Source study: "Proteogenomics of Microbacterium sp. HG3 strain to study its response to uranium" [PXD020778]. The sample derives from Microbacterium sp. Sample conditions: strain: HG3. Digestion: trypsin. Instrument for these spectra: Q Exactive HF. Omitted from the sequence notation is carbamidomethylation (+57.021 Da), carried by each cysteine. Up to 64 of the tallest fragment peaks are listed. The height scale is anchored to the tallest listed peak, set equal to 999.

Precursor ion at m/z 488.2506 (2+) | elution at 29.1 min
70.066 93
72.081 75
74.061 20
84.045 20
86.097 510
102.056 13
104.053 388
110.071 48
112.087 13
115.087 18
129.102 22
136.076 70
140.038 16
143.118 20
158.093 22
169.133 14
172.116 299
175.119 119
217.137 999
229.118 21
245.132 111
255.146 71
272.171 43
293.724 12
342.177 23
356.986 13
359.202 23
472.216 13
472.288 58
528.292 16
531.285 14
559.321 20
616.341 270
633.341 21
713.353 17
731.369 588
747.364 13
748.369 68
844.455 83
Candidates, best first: {"MIDGSLSPR": "confident"}
Mods: none; Chemical formula: C40H70N12O14S; Precursor error: +1.2 ppm; Cleavages seen: 8 of 8; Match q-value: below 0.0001; Order not fixed by the main ion series: none
Annotation: P immonium 70.066, L/I immonium 86.097, M immonium 104.053, R-17 immonium 112.087, y1-17 158.093, y1 175.119, a2 217.137, ID internal 229.118, b2 245.132, y2-17 255.146, y2 272.171, y3-17 342.177, y3 359.202, y4 472.288, y5 559.321, y6 616.341, y7-18 713.353, y7 731.369, y8 844.455